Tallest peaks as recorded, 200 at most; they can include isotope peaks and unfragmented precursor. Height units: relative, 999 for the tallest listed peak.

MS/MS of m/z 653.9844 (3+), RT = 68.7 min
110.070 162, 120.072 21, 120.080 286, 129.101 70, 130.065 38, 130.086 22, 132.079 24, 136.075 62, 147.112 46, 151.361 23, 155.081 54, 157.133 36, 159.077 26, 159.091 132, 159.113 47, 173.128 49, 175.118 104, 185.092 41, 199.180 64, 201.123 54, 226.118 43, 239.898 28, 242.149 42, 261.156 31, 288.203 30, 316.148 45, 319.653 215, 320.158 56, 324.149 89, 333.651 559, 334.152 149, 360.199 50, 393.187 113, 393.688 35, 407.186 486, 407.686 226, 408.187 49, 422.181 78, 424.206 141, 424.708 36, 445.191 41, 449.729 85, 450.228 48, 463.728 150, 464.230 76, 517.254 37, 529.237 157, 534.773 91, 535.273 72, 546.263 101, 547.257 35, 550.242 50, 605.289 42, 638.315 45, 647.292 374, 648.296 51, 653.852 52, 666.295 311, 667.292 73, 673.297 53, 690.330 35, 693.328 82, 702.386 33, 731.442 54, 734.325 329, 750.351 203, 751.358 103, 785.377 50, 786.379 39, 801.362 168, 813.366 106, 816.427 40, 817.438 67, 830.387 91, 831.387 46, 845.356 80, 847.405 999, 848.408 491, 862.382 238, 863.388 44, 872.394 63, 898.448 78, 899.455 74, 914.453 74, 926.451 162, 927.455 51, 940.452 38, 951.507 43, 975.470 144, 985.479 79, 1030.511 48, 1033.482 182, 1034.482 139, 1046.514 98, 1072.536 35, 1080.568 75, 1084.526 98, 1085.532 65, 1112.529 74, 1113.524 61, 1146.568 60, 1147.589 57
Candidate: ISDLEDQLALQSPQSC(+57.02)R
P(correct): 0.99
Modified residues: carbamidomethylation on C16 | Molecular formula: C80H134N24O31S | Intensity explained: 22% | Bonds covered: 12 of 16 | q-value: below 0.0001 | Protein match: Arginyl-tRNA synthetase (TGME49_270690, S8GIW4) | Location: 426-442 | Neutral mass: 1958.931 Da
Ion assignments: 173.128 [a2+], 175.118 [y1+], 201.123 [b2+], 316.148 [b3+], 324.149 [y5++], 422.181 [y3+], 445.191 [internal SDLE], 550.242 [y4+], 647.292 [y5+], 648.296 [y5+ iso1], 673.297 [b6+], 693.328 [y12-NH3++], 734.325 [y6+], 801.362 [b7+], 845.356 [y7-NH3+], 862.382 [y7+], 863.388 [y7+ iso1], 914.453 [b8+], 975.470 [y8+], 985.479 [b9+], 1046.514 [y9+], 1080.568 [b10-H2O+]

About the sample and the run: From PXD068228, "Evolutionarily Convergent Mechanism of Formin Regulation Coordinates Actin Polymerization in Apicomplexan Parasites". The biological source of the sample is Toxoplasma gondii ME49. Experimental condition: strain: ME49; extract: in-gel tryptic digest. Digestion: trypsin. The mass spectrometer was Orbitrap Eclipse.